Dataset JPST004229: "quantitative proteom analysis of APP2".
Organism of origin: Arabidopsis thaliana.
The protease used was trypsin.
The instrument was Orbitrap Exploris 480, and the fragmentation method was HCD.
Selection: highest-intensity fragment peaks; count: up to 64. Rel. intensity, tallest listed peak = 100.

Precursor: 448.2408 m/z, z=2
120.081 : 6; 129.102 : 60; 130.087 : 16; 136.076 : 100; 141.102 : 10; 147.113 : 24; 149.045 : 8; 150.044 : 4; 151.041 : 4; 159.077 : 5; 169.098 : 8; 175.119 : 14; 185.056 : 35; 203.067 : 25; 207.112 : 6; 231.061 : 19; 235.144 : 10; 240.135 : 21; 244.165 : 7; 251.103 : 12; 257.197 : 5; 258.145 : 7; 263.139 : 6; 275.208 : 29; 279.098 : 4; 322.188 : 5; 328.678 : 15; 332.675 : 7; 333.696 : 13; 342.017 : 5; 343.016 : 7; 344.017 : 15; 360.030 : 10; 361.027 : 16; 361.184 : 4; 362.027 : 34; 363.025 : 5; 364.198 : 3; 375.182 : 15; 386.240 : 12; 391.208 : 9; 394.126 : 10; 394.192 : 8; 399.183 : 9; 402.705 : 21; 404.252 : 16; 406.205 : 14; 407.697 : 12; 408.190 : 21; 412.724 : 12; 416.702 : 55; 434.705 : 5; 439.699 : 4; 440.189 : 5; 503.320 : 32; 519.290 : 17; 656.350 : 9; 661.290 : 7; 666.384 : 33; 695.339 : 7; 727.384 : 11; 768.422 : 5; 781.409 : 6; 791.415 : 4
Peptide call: APAHLGSSR
Conf.: high, 90%
Elemental formula: C37H62N14O12 | Calculated monoisotopic mass: 894.4672 Da | Bonds covered: 6 of 8 | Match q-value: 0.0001 | Observed mass: 894.467 Da | Order taken from the database: G6-S8
What each peak is: 175.12: y1; 406.21: y4; 519.29: y5; 656.35: y6; 328.68: y6 2+; 727.38: y7; 364.20: y7 2+; 412.72: y8 2+; 169.10: b2; 240.14: b3; 361.18: b8 2+; 141.10: a2